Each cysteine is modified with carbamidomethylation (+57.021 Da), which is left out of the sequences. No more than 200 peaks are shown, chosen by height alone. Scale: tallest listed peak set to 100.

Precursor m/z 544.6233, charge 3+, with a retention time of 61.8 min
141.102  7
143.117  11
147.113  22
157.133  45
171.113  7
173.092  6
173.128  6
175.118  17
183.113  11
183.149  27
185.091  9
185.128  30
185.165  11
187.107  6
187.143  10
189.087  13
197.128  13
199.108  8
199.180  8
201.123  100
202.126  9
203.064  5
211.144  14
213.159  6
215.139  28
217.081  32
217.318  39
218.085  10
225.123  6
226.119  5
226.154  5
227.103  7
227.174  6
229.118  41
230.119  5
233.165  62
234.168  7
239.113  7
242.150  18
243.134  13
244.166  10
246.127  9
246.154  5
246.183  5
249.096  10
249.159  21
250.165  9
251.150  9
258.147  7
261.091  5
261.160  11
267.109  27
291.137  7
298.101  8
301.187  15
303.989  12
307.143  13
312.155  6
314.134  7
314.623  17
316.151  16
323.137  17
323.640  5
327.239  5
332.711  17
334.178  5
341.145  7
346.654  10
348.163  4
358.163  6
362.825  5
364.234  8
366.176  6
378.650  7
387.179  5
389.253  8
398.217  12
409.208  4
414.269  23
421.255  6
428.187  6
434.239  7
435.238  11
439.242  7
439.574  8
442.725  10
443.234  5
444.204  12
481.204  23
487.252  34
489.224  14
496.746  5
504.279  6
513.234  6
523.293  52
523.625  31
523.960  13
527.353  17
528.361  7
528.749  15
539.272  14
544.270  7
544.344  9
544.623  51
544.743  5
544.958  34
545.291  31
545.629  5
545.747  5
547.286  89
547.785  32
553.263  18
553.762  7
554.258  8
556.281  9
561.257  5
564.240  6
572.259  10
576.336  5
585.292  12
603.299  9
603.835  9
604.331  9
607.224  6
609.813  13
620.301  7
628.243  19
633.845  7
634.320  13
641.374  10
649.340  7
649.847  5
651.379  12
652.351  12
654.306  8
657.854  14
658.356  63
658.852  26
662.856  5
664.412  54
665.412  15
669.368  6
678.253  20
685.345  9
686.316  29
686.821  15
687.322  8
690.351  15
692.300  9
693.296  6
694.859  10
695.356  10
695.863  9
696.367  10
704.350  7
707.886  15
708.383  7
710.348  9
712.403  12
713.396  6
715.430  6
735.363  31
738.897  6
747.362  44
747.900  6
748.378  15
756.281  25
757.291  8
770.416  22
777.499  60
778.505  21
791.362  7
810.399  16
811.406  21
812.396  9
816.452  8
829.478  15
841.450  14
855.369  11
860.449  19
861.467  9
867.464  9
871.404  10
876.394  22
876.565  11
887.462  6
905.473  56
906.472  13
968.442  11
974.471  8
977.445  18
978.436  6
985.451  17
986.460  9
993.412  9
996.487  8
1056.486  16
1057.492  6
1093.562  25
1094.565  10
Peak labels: 147.11: y1, 244.17: y2, 301.19: y3, 414.27: y4, 527.35: y5, 664.41: y6, 332.71: y6^2, 777.50: y7, 389.25: y7^2, 876.57: y8, 576.34: y10^2, 633.85: y11^2, 747.90: y13^2, 267.11: b2, 366.18: b3, 481.20: b4, 628.24: b5, 314.62: b5^2, 378.65: b6^2, 855.37: b7, 428.19: b7^2, 968.44: b8, 553.26: b9^2, 694.86: b12^2, 226.15: y2-H2O, 738.90: y13-H2O^2, 249.10: b2-H2O, 348.16: b3-H2O, 564.24: b5-CH4SO, 692.30: b6-CH4SO, 239.11: a2, 523.29: precursor-CH4SO^3, 544.62: precursor^3, 523.63: precursor-CH4SO^3 M+1, 523.96: precursor-CH4SO^3 M+2, 528.36: y5 M+1, 544.96: precursor^3 M+1, 545.29: precursor^3 M+2, 545.63: precursor^3 M+3, 553.76: b9^2 M+1, 665.41: y6 M+1, 695.36: b12^2 M+1, 695.86: b12^2 M+2, 696.37: b12^2 M+3, 778.51: y7 M+1
Putative IDs: {"HEVDM[Oxidation]QVLHLLGPK": 0.99}
Mods: oxidation on M5
Molecular formula: C72H118N20O21S
Intensity explained: 26%
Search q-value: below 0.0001
Protein: Glutamine--tRNA ligase (QARS1, Q3MHH4)
Protein positions: 167-180
Protein's organism: Bos taurus
Residues the ladder does not order: none

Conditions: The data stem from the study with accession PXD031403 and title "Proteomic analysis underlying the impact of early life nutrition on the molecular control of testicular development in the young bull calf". This one is from Bos taurus. Conditions of this sample: material: testes parenchyma. enzyme=trypsin. Which instrument and fragmentation? Q Exactive and HCD.